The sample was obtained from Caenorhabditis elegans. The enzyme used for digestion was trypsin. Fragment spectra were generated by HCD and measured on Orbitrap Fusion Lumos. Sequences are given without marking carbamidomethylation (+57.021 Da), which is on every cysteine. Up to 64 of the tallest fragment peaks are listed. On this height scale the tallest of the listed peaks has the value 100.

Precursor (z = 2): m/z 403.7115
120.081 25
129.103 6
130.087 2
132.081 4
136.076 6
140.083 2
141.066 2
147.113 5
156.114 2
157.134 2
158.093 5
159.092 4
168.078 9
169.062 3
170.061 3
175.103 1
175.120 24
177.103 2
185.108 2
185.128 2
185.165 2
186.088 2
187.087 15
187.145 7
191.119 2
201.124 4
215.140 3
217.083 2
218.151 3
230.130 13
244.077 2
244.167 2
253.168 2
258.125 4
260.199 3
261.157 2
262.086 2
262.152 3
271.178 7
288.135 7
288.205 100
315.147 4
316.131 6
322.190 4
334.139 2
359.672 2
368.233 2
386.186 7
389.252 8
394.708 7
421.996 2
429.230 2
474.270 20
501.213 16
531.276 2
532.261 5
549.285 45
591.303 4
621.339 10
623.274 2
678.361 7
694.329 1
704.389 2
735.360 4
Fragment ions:
  175.120 y1 +R
  288.205 y2 +I
  474.270 y4 +AD
  621.339 y5 +F
  678.361 y6 +G
  186.088 b2 +QG
  271.178 y2-NH3
  168.078 b2-H2O
  169.062 b2-NH3
  315.147 b3-H2O
  316.131 b3-NH3
  386.186 b4-H2O
  501.213 b5-H2O
  158.093 a2
  394.708 prec-H2O²⁺
  334.139 int FAD
  120.081 immonium F
Sequences that fit:
#1 QGFADIR, 99%
Molecular formula: C35H55N11O11; Explained intensity: 55%; Bonds covered: 5 of 6; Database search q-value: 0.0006